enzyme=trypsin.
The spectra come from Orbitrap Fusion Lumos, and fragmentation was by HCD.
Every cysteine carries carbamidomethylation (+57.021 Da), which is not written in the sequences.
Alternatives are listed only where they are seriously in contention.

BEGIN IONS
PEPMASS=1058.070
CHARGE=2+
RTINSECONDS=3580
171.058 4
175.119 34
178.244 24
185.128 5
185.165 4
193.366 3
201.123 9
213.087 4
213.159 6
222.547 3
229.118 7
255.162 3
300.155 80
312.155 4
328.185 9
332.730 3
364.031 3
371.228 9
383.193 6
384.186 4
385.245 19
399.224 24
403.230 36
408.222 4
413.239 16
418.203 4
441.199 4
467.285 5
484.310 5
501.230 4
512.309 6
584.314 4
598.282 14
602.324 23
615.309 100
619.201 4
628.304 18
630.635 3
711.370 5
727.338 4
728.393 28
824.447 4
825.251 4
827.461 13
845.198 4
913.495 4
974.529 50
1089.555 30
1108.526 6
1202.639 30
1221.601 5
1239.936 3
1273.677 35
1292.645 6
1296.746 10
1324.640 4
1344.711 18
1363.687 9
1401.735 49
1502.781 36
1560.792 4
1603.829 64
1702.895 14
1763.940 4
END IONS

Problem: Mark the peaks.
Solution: 175.119 -> y1 | 403.230 -> y3 | 615.309 -> y5 | 728.393 -> y6 | 827.461 -> y7 | 974.529 -> y8 | 1089.555 -> y9 | 1202.639 -> y10 | 1273.677 -> y11 | 1344.711 -> y12 | 1401.735 -> y13 | 1502.781 -> y14 | 1603.829 -> y15 | 1702.895 -> y16 | 185.128 -> b2 | 300.155 -> b3 | 413.239 -> b4 | 512.309 -> b5 | 913.495 -> b10 | 501.230 -> y4-17 | 598.282 -> y5-17 | 711.370 -> y6-17 | 824.447 -> b9-18 | 385.245 -> a4 | 484.310 -> a5 | 185.165 -> int(LV-28) | 201.123 -> int(VT) | 213.087 -> int(PD) | 213.159 -> int(LV) | 229.118 -> int(DL) | 328.185 -> int(DLV) | 399.224 -> int(ADLV) | 441.199 -> int(PDID)

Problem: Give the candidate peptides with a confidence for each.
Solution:
  IADLVTTGAALDFVIPDIDR: 0.99

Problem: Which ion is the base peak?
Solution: m/z 615.309 is assigned as y5, that is, the last 5 residues (PDIDR), charge 1+.

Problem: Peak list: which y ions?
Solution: y1, y3, y5, y6, y7, y8, y9, y10, y11, y12, y13, y14, y15 and y16.